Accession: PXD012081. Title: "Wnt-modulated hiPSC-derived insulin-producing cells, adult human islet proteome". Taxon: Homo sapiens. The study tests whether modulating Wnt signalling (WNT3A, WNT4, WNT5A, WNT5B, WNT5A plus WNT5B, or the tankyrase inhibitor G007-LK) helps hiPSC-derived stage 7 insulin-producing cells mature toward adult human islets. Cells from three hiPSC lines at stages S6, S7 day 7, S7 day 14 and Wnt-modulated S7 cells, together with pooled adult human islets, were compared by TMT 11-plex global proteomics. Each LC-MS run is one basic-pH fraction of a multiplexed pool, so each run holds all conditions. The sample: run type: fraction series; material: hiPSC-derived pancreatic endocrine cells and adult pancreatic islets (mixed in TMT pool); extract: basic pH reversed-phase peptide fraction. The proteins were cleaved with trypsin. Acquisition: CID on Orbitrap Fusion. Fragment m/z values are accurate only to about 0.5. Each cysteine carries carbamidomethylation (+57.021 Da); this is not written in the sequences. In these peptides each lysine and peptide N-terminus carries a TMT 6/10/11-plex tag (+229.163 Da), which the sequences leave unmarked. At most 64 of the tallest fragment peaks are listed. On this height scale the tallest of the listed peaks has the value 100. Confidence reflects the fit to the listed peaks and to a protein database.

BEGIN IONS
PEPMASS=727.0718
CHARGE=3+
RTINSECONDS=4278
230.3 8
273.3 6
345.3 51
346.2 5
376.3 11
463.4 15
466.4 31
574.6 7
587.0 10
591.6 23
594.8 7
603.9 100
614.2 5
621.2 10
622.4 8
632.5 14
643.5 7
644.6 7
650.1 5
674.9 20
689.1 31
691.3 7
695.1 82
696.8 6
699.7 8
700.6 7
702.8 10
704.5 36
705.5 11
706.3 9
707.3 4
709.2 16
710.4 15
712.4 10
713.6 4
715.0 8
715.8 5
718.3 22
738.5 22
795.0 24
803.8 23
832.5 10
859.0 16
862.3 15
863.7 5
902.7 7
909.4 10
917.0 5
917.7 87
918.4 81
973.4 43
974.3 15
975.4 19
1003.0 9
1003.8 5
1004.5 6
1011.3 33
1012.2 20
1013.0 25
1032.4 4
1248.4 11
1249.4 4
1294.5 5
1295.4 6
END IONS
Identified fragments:
| m/z | ion |
|---|---|
| 603.9 | b7²⁺ |
| 918.4 | y13²⁺ |
| 345.3 | b1 |
| 704.5 | y4 |
| 689.1 | b9²⁺ |
| 466.4 | b5²⁺ |
| 795.0 | b11²⁺ |
| 803.8 | y5 |
| 591.6 | y3 |
| 738.5 | b10²⁺ |
| 859.0 | b12²⁺ |
| 463.4 | y2 |
| 632.5 | b8²⁺ |
| 705.5 | y4 M+1 |
| 376.3 | y1 |
| 902.7 | b13²⁺ |
| 594.8 | b7-H2O²⁺ |
Interpretation: N[Deamidated]GGKDCDGLVLQSK, 0.95
PTMs: deamidation on N1
Molecular formula: C84[13C]12H162N21[15N]3O30S
Theoretical neutral mass: 2178.1923 Da
Bond coverage: 9 of 13
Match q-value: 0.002
Organism: Homo sapiens
Measured neutral mass: 2178.194 Da